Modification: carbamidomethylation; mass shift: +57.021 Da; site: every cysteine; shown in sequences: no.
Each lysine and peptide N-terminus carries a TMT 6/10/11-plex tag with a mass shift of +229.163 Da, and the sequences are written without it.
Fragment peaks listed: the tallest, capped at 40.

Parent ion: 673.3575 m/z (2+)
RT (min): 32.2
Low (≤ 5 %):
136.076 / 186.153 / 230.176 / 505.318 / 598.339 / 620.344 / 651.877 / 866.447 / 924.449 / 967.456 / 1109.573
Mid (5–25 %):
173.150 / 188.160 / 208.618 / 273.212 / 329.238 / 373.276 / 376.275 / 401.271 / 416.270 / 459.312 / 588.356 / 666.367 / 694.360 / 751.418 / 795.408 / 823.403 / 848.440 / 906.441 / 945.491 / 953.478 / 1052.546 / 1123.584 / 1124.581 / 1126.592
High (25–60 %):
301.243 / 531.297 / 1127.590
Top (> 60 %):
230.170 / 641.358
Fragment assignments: 136.076 imm Y, 230.170 whole tag, 301.243 a1, 329.238 b1, 376.275 y1, 416.270 b2, 459.312 y2-CH4SO, 531.297 b3, 588.356 y3-CH4SO, 641.358 parent-CH4SO²⁺, 666.367 a4, 694.360 b4, 751.418 y4-CH4SO, 795.408 a5, 823.403 b5, 866.447 y5-CH4SO, 906.441 b6-CH4SO, 953.478 y6-CH4SO
Candidate: VSDYEM[Oxidation]K (confidence 99%)
Modifications: oxidation on M6
Formula: C53[13C]8H98N10[15N]2O19S
Precursor error: +0.3 ppm
Share of listed intensity explained: 73%
Bond coverage: 6 of 6
Protein: Proliferating cell nuclear antigen (PCNA, P12004)
Residues the ladder does not order: none

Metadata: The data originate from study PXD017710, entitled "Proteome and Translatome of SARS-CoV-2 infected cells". Organism of origin: Homo sapiens. Conditions of this sample: run type: fraction series; material: cells; fraction: 3. Digestion of the proteins employed trypsin. MS/MS on Q Exactive HF, fragmentation by HCD.